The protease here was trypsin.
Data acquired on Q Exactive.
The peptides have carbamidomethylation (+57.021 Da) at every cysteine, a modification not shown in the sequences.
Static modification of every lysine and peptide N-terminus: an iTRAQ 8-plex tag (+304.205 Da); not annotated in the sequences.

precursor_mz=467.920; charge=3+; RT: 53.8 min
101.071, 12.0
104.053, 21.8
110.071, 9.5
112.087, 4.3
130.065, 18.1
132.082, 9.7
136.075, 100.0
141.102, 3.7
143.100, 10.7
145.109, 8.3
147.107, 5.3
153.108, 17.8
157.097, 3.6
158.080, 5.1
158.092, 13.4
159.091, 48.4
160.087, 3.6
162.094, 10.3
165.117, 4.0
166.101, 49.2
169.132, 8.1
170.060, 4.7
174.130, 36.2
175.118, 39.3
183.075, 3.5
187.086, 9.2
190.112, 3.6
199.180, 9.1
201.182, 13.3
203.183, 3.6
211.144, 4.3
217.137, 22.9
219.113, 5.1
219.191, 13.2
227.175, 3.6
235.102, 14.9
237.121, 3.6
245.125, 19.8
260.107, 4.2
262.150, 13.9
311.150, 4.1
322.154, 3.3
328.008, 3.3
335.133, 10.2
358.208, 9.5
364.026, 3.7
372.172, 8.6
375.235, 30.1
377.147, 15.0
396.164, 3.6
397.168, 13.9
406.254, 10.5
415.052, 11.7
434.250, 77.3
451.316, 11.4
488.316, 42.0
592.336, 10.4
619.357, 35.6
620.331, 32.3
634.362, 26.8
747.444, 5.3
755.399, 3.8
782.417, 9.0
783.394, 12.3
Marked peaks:
y1	175.118
y2	262.150
y3	375.235
y4	488.316
y5	619.357
y6	782.417
b1	434.250
b2	620.331
b3	783.394
y1-NH3	158.092
y2-NH3	245.125
y3-NH3	358.208
a1	406.254
a2	592.336
a3	755.399
internal II-CO	199.180
internal II	227.175
imm. M	104.053
imm. R-NH3	112.087
imm. Y	136.075
imm. W	159.091
Best match: EWYMIISR
How sure: firm
Calculated monoisotopic mass: 1400.7429 Da
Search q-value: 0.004
Precursor neutral mass: 1400.738 Da